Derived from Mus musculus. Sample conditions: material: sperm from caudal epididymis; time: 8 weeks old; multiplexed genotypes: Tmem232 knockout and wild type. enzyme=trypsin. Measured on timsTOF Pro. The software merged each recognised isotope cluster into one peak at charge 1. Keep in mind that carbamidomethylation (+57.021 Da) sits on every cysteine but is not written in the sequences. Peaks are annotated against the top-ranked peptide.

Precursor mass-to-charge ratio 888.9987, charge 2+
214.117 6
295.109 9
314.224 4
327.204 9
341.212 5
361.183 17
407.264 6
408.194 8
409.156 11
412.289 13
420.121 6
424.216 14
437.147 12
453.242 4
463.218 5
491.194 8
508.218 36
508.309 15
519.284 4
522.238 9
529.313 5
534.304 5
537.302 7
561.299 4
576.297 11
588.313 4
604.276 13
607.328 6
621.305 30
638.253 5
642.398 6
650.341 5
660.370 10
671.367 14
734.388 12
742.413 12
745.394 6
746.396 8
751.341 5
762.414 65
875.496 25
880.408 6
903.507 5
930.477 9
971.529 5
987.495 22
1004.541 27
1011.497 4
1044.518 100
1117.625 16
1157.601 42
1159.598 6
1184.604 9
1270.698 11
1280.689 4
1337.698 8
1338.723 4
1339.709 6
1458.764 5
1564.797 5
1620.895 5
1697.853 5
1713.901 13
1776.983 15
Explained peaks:
327.204  b4
424.216  y3
453.242  int(PQIN)
463.218  int(GYLE)
519.284  int(YLEL)
537.302  y4
660.370  b7
745.394  y6-NH3
762.414  y6
875.496  y7
1004.541  y8
1117.625  y9
1280.689  y10
1337.698  y11
1620.895  y14
1776.983  parent
Candidate peptides:
1. VGLGLGYLELPQINYK: 99%
PTMs: none | Elemental formula: C84H133N19O23 | Calculated mass: 1775.9822 Da | Mass error: +0.4 ppm | Matched intensity: 28% | Bonds covered: 10 of 15 | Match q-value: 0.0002 | Protein: Protein flightless-1 homolog (Flii, Q9JJ28) | Residues: 731-746 | Organism: Mus musculus | Residues the ladder does not order: V1-G2, L3-G4, P11-Q12, N14-K16